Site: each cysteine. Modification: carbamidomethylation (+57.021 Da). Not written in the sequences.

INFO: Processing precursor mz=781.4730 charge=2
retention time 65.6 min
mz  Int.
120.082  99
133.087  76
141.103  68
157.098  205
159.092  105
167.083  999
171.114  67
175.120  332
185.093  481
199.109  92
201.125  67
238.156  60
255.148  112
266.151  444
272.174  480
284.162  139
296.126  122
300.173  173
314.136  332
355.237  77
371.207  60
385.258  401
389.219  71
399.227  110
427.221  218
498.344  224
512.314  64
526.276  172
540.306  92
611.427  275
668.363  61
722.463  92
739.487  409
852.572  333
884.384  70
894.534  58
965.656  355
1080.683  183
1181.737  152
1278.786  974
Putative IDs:
1. PSVPTDLLQLLLPR (high)
Modified residues: none
Molecular formula: C72H124N18O20
Theoretical neutral mass: 1560.9239 Da
Error: +4.8 ppm
Intensity explained: 86%
Bonds covered: 12 of 13
Source protein: Galectin-3-binding protein (LGALS3BP, Q08380)
Residues: 297-310
Organism: Homo sapiens
Neutral mass: 1560.931 Da
Residues the ladder does not order: P1-S2
Peak labels: 167.083 b2-H2O | 1278.786 y11 | 185.093 b2 | 272.174 y2 | 266.151 b3-H2O | 739.487 y6 | 385.258 y3 | 965.656 y8 | 852.572 y7 | 314.136 internal PTD | 175.120 y1 | 611.427 y5 | 498.344 y4 | 427.221 internal PTDL | 157.098 a2 | 1080.683 y9 | 1181.737 y10 | 284.162 b3 | 296.126 internal PTD-H2O | 255.148 y2-NH3 | 722.463 y6-NH3 | 540.306 internal PTDLL | 199.109 internal PT | 355.237 internal LLQ | 171.114 internal PT-CO | 668.363 internal PTDLLQ

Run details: Sample species: Homo sapiens. How were the ions fragmented? By HCD.